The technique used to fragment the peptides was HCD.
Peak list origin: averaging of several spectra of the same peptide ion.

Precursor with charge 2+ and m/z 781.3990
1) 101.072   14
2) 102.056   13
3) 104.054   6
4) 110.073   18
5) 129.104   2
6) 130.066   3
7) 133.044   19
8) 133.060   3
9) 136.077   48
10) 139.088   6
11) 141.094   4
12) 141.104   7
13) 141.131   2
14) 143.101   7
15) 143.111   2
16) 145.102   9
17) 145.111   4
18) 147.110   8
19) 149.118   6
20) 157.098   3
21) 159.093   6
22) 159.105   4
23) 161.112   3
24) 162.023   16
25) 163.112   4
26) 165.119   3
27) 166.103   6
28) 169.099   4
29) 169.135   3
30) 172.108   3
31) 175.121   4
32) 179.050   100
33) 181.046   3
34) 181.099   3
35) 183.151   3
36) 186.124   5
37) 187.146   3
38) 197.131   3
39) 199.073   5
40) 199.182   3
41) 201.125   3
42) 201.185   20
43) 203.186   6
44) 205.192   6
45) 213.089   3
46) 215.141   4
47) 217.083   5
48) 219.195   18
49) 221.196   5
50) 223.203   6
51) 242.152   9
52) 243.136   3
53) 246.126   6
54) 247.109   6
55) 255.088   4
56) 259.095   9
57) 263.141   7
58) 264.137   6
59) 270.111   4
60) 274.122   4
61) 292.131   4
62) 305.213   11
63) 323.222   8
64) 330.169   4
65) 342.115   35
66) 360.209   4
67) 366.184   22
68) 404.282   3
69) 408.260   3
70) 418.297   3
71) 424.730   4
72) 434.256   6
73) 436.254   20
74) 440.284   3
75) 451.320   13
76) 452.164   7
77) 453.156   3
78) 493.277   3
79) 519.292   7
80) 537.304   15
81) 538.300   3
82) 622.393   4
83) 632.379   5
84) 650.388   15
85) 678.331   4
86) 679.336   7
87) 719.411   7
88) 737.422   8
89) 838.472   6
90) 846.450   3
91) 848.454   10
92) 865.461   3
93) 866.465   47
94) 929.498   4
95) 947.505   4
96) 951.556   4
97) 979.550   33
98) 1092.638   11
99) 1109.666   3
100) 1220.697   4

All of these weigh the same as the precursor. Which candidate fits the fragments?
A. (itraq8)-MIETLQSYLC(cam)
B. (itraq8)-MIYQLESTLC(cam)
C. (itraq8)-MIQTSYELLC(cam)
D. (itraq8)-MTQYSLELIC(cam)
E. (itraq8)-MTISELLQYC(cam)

Chosen: E ((itraq8)-MTISELLQYC(cam)). Compare the matched b and y ions: 3 for A, 3 for B, 4 for C, 4 for D and 10 for E.

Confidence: 99%
Assignments:
101.072: imm Q
102.056: imm E
104.054: imm M
133.044: imm C(cam)
136.077: imm Y
179.050: y1+
187.146: int(TI-CO)
197.131: int(TI-H2O)
199.073: int(SE-H2O)
201.125: int(IS)
215.141: int(TI)
217.083: int(SE)
242.152: int(LQ)
243.136: int(EL)
264.137: int(QY-CO)
292.131: int(QY)
305.213: whole tag
330.169: int(ISE)
342.115: y2+
408.260: a1+
436.254: b1+
452.164: y3-H2O+
519.292: b2-H2O+
537.304: b2+
538.300: b2+ M+1
622.393: a3+
632.379: b3-H2O+
650.388: b3+
719.411: b4-H2O+
737.422: b4+
838.472: a5+
848.454: b5-H2O+
866.465: b5+
951.556: a6+
979.550: b6+
1092.638: b7+
1220.697: b8+